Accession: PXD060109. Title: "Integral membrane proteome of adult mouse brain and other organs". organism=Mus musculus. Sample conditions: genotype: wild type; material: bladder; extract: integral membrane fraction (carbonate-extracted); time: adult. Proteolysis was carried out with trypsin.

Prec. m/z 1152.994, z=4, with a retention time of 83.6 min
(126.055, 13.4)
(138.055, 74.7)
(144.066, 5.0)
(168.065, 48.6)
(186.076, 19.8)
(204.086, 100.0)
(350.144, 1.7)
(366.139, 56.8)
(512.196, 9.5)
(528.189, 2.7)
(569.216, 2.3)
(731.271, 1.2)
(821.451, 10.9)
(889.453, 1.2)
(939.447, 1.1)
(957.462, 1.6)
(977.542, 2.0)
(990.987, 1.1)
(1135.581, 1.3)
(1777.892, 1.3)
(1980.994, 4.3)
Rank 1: unknown
Precursor neutral mass: 4607.947 Da